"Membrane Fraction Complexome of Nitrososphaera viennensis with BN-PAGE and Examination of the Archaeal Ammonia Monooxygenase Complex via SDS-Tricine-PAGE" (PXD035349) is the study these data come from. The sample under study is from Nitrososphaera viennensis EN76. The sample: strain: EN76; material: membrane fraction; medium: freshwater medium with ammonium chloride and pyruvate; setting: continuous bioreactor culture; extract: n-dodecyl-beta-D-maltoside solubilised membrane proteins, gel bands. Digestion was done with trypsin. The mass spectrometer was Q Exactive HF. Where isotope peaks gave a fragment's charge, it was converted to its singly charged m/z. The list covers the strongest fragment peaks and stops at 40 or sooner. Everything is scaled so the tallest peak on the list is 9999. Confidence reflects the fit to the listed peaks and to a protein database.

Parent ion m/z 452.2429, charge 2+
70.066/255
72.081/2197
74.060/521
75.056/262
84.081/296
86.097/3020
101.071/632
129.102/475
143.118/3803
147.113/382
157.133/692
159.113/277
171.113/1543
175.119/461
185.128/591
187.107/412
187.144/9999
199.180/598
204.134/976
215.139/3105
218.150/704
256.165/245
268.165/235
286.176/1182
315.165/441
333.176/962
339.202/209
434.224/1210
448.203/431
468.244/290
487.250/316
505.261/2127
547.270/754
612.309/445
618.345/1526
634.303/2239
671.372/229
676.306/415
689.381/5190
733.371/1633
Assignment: GIVSVDDAK, very strong
Modifications: none
Share of listed intensity explained: 40%
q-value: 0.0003
Protein: Peptide/opine/nickel ABC uptake transporter, substrate-binding protein (NVIE_016160, A0A060HK31)
Measured neutral mass: 902.471 Da
Order taken from the database: G1-I2
Interpreted peaks:
m/z 72.081: imm(V)
m/z 84.081: imm(K-NH3)
m/z 86.097: imm(L/I)
m/z 129.102: y1-H2O+
m/z 143.118: a2+
m/z 147.113: y1+
m/z 171.113: b2+
m/z 218.150: y2+
m/z 268.165: int VSV-H2O
m/z 286.176: int VSV
m/z 315.165: y3-H2O+
m/z 333.176: y3+
m/z 339.202: b4-H2O+
m/z 448.203: y4+
m/z 547.270: y5+
m/z 634.303: y6+
m/z 733.371: y7+